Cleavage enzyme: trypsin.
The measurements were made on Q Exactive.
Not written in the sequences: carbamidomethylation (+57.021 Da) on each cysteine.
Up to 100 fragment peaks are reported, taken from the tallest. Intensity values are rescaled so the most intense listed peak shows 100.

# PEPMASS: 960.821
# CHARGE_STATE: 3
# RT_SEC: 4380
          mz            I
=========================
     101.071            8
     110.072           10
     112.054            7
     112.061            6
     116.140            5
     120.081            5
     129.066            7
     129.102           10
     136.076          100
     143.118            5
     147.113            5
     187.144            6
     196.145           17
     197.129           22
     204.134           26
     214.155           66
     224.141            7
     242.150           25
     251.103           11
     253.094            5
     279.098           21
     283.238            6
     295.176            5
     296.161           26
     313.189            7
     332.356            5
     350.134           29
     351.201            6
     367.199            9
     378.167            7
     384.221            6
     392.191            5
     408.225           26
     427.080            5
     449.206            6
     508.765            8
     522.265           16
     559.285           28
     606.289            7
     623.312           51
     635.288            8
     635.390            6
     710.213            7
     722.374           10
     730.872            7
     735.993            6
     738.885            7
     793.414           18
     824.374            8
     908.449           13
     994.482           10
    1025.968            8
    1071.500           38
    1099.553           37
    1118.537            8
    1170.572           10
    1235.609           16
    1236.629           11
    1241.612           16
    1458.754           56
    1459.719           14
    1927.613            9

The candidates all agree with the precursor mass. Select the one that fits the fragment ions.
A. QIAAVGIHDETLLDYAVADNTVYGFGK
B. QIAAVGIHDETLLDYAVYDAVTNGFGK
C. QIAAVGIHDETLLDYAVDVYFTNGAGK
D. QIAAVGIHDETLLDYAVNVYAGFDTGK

The answer is B, QIAAVGIHDETLLDYAVYDAVTNGFGK. Matched b and y ions per candidate: 11 for A, 16 for B, 9 for C and 9 for D.

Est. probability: 99%
Labelled peaks:
136.076 → imm(Y)
214.155 → a2
1458.754 → b14-H2O
623.312 → y6
1071.500 → y10
350.134 → int(DYA)
559.285 → b11-H2O^2
408.225 → y4
296.161 → b3-NH3
204.134 → y2
242.150 → b2
279.098 → int(DY)
793.414 → y8
1241.612 → y12
522.265 → y5
1459.719 → b14-NH3
908.449 → y9
251.103 → int(DY-CO)
129.102 → y1-H2O
1170.572 → y11
722.374 → y7
110.072 → imm(H)
367.199 → b4-NH3
101.071 → a1
1118.537 → b11-NH3
508.765 → b10-H2O^2
606.289 → y6-NH3
738.885 → b14^2
224.141 → b2-H2O
313.189 → b3
378.167 → int(VYD)
635.390 → b7-H2O
351.201 → y3
384.221 → b4
120.081 → imm(F)
253.094 → int(HD)
295.176 → b3-H2O
147.113 → y1